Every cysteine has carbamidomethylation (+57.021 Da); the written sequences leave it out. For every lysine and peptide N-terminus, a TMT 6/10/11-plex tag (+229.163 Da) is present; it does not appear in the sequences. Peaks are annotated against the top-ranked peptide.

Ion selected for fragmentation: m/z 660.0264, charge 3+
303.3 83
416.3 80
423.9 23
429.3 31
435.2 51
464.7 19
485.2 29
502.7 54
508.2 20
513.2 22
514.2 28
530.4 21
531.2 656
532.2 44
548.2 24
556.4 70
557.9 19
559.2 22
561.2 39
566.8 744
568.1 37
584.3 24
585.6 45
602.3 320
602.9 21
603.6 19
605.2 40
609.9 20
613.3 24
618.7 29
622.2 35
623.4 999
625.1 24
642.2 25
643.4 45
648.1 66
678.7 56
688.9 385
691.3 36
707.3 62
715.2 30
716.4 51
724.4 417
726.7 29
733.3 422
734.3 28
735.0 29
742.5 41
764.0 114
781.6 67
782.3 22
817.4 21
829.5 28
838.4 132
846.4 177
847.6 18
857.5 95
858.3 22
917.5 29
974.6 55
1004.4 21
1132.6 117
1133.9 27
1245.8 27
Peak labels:
303.3 y2
416.3 y3
513.2 y4-H2O
514.2 y4-NH3
531.2 y4
532.2 y4 isotope
556.4 b4
561.2 y10 2+
566.8 b10 2+
584.3 y5-H2O
602.3 y5
623.4 b11 2+
643.4 b5
688.9 b12 2+
724.4 b13 2+ or b6-H2O
733.3 y6
734.3 y6 isotope
742.5 b6
838.4 b15 2+
846.4 y7
847.6 y7 isotope
857.5 b7
858.3 b7 isotope
917.5 y8
974.6 y9
1132.6 b10
1245.8 b11
Top candidate: AALASVDFGAIMADLQR
ID confidence: confident, 99%
PTMs: only the fixed ones; Chemical formula: C84[13C]4H145N22[15N]O26S; Mass error: +0.9 ppm; Intensity explained: 80%; Cleavage: one end was not made by the enzyme; Stretches of unproven order: A1-A4, Q16-R17

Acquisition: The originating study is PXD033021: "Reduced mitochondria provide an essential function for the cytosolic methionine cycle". The sample was sourced from Paratrimastix pyriformis. Sample details: material: cells; tmt channels: differential centrifugation subcellular fractions (LOPIT). The digesting enzyme was trypsin. MS instrument: Orbitrap Fusion | fragmentation: CID. The fragment scans are low resolution (about ±0.5 m/z).